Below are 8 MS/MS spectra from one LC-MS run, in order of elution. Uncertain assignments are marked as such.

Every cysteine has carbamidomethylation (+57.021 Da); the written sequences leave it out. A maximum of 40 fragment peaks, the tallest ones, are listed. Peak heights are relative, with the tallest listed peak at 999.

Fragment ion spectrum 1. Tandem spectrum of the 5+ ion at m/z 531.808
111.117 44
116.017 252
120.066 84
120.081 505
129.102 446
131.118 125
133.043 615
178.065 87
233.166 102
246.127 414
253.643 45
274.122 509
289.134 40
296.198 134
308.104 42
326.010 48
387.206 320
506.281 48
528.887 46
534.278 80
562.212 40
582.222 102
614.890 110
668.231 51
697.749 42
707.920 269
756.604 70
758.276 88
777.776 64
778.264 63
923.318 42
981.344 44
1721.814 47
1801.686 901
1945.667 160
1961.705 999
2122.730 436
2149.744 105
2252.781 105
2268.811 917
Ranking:
1. ICIFCCGCCHRSKCGMCCKT (confidence 0.90)
Interpreted peaks:
- 120.066: y1
- 120.081: immonium F
- 133.043: immonium C(cam)
- 246.127: a2
- 274.122: b2
- 289.134: int KC
- 308.104: int FC
- 387.206: b3
- 506.281: a4
- 528.887: y12^3
- 534.278: b4
- 582.222: y13^3
- 707.920: y16^3
- 1801.686: y14
- 1961.705: y15
- 2268.811: y17

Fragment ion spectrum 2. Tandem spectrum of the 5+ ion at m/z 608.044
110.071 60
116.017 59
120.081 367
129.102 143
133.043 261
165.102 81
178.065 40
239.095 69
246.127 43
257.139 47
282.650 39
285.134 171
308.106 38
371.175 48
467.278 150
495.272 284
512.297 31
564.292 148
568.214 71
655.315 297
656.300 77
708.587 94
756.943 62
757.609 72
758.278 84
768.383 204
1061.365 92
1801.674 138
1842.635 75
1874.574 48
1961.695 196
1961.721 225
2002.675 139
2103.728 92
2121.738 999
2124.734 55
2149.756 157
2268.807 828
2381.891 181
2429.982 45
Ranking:
1. HFPICIFCCGCCHRSKCGMCCKT (confidence 0.90)
Interpreted peaks:
- 110.071: immonium H
- 120.081: immonium F
- 133.043: immonium C(cam)
- 257.139: a2
- 285.134: b2
- 308.106: int FC
- 371.175: int PIC
- 467.278: a4
- 495.272: b4
- 568.214: y4
- 756.943: y17^3
- 768.383: b6
- 1061.365: y16^2
- 1801.674: y14
- 1961.721: y15
- 2103.728: y16-H2O
- 2121.738: y16
- 2268.807: y17
- 2381.891: y18

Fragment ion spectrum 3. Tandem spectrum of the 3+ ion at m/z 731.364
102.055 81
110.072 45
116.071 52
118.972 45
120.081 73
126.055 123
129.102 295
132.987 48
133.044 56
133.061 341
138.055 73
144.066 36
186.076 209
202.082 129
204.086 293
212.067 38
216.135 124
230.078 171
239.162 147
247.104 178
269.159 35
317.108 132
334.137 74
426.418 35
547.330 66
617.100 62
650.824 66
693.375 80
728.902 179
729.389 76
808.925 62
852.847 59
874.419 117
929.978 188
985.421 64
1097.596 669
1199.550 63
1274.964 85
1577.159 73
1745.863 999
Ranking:
1. SKAFLLTPRNQEACELSNN (confidence 0.99)
Interpreted peaks:
- 102.055: immonium E
- 120.081: immonium F
- 133.044: immonium C(cam)
- 133.061: y1
- 202.082: int SN
- 216.135: b2
- 230.078: y2-NH3
- 247.104: y2
- 269.159: b3-H2O
- 317.108: y3-NH3
- 334.137: y3
- 547.330: b5
- 693.375: b12^2
- 728.902: b13^2
- 808.925: b14^2
- 929.978: b16^2
- 1745.863: b15

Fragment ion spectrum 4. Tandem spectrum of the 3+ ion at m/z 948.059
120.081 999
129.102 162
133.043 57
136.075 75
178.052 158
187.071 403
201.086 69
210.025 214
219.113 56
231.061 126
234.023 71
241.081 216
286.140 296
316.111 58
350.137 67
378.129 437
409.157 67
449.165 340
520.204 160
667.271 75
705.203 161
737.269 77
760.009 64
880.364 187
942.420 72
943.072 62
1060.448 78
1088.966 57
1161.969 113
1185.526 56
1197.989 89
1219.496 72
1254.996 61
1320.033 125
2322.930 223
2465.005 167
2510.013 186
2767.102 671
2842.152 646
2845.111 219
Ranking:
1. DDFAAFVEKCCKADDKETCFAEEG (confidence 0.90)
Interpreted peaks:
- 120.081: immonium F
- 133.043: immonium C(cam)
- 187.071: y2-H2O
- 201.086: int AE
- 219.113: int FA
- 231.061: b2
- 316.111: y3-H2O
- 350.137: a3
- 378.129: b3
- 449.165: b4
- 520.204: b5
- 667.271: b6
- 1161.969: y19^2
- 1219.496: b20^2
- 1254.996: b21^2
- 2322.930: y19
- 2465.005: y21
- 2767.102: b23
- 2842.152: p

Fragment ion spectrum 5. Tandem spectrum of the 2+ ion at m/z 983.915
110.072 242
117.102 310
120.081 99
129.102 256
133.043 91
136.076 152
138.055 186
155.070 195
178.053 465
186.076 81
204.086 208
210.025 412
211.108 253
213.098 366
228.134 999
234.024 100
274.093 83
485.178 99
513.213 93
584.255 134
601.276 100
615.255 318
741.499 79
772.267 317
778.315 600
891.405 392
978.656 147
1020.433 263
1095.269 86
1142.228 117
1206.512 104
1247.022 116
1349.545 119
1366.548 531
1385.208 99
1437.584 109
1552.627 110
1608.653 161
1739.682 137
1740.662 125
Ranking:
1. VQMGNACWELYCLEHG (confidence 0.99)
Interpreted peaks:
- 110.072: immonium H
- 133.043: immonium C(cam)
- 136.076: immonium Y
- 211.108: b2-NH3
- 213.098: y2
- 228.134: b2
- 513.213: b5-NH3
- 584.255: b6-NH3
- 601.276: b6
- 615.255: y5
- 778.315: y6
- 891.405: y7
- 1020.433: y8
- 1206.512: y9
- 1366.548: y10
- 1437.584: y11
- 1608.653: y13
- 1739.682: y14

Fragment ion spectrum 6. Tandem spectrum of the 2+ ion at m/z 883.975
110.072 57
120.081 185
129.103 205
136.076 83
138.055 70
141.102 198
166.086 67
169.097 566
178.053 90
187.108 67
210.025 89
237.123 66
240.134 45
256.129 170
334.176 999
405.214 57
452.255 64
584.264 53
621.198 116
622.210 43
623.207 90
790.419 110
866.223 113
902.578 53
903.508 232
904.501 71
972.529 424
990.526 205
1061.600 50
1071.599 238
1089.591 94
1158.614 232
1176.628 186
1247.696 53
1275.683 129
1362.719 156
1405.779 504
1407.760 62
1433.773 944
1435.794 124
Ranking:
1. (+42.01)-AAPRPSPAISVSVSAPAF (confidence 0.99)
Interpreted peaks:
- 120.081: immonium F
- 141.102: int AP-CO
- 166.086: y1
- 169.097: int AP
- 187.108: int SV
- 237.123: y2
- 240.134: int APA
- 256.129: int SPA
- 334.176: y3
- 405.214: y4
- 452.255: b9^2
- 790.419: b8
- 903.508: b9
- 972.529: b10-H2O
- 990.526: b10
- 1071.599: b11-H2O
- 1089.591: b11
- 1158.614: b12-H2O
- 1176.628: b12
- 1275.683: b13
- 1362.719: b14
- 1405.779: a15
- 1433.773: b15

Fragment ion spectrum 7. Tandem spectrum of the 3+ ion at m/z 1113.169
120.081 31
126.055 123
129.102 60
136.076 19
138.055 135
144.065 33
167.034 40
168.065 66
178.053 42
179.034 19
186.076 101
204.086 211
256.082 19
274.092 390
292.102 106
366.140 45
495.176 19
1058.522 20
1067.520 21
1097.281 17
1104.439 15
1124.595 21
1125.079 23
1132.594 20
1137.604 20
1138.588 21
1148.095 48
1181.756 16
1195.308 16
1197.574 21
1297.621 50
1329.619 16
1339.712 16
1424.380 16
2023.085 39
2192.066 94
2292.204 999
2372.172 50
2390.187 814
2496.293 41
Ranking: not identified

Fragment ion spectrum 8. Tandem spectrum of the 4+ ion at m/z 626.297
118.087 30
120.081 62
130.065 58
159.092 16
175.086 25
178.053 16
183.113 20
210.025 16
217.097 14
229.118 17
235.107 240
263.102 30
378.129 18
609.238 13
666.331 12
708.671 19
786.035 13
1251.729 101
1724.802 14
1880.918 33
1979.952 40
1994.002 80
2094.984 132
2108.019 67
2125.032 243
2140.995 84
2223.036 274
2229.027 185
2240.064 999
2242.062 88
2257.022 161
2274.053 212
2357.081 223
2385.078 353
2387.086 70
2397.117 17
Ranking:
1. DFDMLRCMLGRVYRPCWQV (confidence 0.90)
Interpreted peaks:
- 118.087: y1
- 120.081: immonium F
- 159.092: immonium W
- 229.118: y2-NH3
- 235.107: a2
- 263.102: b2
- 378.129: b3
- 1724.802: y13
- 1880.918: y14
- 1994.002: y15
- 2108.019: y16-NH3
- 2125.032: y16
- 2223.036: y17-NH3
- 2229.027: a17
- 2240.064: y17
- 2257.022: b17
- 2357.081: a18
- 2385.078: b18

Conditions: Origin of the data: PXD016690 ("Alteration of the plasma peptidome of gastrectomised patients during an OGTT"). Species: Homo sapiens. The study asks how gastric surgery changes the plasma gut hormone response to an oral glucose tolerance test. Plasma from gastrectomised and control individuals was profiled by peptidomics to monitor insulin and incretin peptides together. Take into account that no protease digestion was applied to these peptides. Acquired on Q Exactive.